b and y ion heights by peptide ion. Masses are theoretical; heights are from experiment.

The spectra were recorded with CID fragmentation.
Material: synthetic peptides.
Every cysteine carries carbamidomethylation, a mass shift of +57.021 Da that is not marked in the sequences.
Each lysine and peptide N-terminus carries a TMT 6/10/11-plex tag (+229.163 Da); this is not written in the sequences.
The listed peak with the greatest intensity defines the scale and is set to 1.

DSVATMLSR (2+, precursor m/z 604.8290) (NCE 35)
- 175.119: 0.110 y1
- 262.151: 0.060 y2
- 339.684: 0.030 y6²⁺
- 345.197: 0.580 b1
- 375.235: 0.060 y3
- 432.229: 0.310 b2
- 506.276: 0.110 y4
- 531.298: 0.520 b3
- 678.360: 0.370 y6
- 703.382: 0.730 b5
- 777.429: 0.290 y7
- 834.423: 0.890 b6
- 864.461: 1.000 y8
- 947.507: 0.530 b7
- 1034.539: 0.350 b8

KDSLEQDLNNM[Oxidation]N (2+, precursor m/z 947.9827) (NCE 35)
- 394.139: 0.042 y3
- 580.340: 0.125 b6²⁺
- 587.428: 0.167 b1
- 621.266: 0.125 y5
- 637.853: 0.708 b7²⁺
- 694.395: 0.250 b8²⁺
- 702.455: 1.000 b2
- 751.417: 0.625 b9²⁺
- 789.487: 0.083 b3
- 808.438: 0.583 b10²⁺
- 864.352: 0.042 y7
- 881.956: 0.792 b11²⁺
- 902.571: 0.125 b4
- 1031.614: 0.375 b5
- 1159.672: 0.250 b6
- 1193.510: 0.083 y10
- 1274.699: 0.583 b7
- 1387.783: 0.250 b8
- 1501.826: 0.083 b9
- 1615.869: 0.042 b10

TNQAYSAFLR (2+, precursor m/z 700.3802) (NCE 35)
- 288.203: 0.143 y2
- 331.218: 0.381 b1
- 435.271: 0.095 y3
- 445.261: 0.238 b2
- 506.309: 0.238 y4
- 573.319: 0.619 b3
- 593.341: 0.286 y5
- 644.357: 0.952 b4
- 756.404: 0.524 y6
- 807.420: 0.524 b5
- 827.441: 0.619 y7
- 894.452: 0.381 b6
- 955.500: 0.381 y8
- 965.489: 0.952 b7
- 1069.542: 0.714 y9
- 1112.557: 1.000 b8
- 1225.641: 1.000 b9

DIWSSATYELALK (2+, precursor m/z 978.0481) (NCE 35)
- 345.197: 0.095 b1
- 376.276: 0.119 y1
- 458.281: 0.095 b2
- 489.360: 0.095 y2
- 560.397: 0.095 y3
- 644.361: 0.095 b3
- 673.481: 0.095 y4
- 731.393: 0.071 b4
- 802.524: 0.071 y5
- 818.425: 0.071 b5
- 889.462: 1.000 b6
- 965.587: 0.048 y6
- 990.509: 0.048 b7
- 1066.635: 0.119 y7
- 1137.672: 0.095 y8
- 1153.573: 0.024 b8
- 1224.704: 0.119 y9
- 1282.615: 0.095 b9
- 1311.736: 0.143 y10
- 1395.699: 0.071 b10
- 1466.736: 0.071 b11
- 1497.815: 0.071 y11
- 1579.821: 0.048 b12
- 1610.899: 0.024 y12

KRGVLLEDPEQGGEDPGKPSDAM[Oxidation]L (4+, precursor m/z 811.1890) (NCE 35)
- 580.813: 0.160 y9²⁺
- 613.356: 0.020 b13³⁺
- 627.919: 0.010 b7²⁺
- 638.326: 0.050 y10²⁺
- 649.286: 0.200 y6
- 656.370: 0.050 b14³⁺
- 685.432: 0.140 b8²⁺
- 694.713: 0.230 b15³⁺
- 727.063: 0.020 b16³⁺
- 731.358: 0.010 y12²⁺
- 746.071: 0.020 b17³⁺
- 759.869: 0.020 y13²⁺
- 798.480: 0.010 b10²⁺
- 862.509: 0.050 b11²⁺
- 865.157: 1.000 b18³⁺
- 891.020: 0.020 b12²⁺
- 919.530: 0.020 b13²⁺
- 926.518: 0.030 b20³⁺
- 936.946: 0.020 y16²⁺
- 964.861: 0.080 b21³⁺
- 984.052: 0.090 b14²⁺
- 988.540: 0.090 b22³⁺
- 1037.551: 0.020 b23³⁺
- 1041.565: 0.300 b15²⁺
- 1160.618: 0.040 y9
- 1275.645: 0.010 y10
- 1369.857: 0.010 b8

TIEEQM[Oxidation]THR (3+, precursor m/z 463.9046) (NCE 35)
- 175.119: 0.167 y1
- 207.116: 0.033 y3²⁺
- 280.634: 0.067 y4²⁺
- 312.178: 0.200 y2
- 331.218: 0.067 b1
- 344.663: 0.167 y5²⁺
- 409.185: 0.233 y6²⁺
- 413.226: 0.467 y3
- 444.302: 0.600 b2
- 560.261: 0.400 y4
- 573.345: 1.000 b3
- 608.297: 0.167 b8²⁺
- 688.320: 0.100 y5
- 702.387: 0.500 b4
- 817.362: 0.033 y6
- 830.446: 0.133 b5

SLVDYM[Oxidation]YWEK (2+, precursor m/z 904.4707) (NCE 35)
- 376.276: 0.222 y1
- 430.286: 0.111 b2
- 529.355: 0.222 b3
- 644.382: 1.000 b4
- 691.398: 0.111 y3
- 807.445: 0.111 b5
- 854.461: 0.222 y4
- 1164.560: 0.444 y6
- 1279.587: 0.111 y7

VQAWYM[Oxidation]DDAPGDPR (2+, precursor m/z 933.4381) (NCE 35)
- 272.172: 0.190 y2
- 329.239: 0.010 b1
- 612.310: 0.110 y6
- 669.775: 0.010 y11²⁺
- 714.414: 0.020 b4
- 727.337: 0.030 y7
- 877.477: 0.010 b5
- 1139.539: 0.060 b7
- 1254.566: 0.190 b8
- 1325.603: 0.040 b9
- 1537.638: 0.010 y13
- 1594.704: 1.000 b12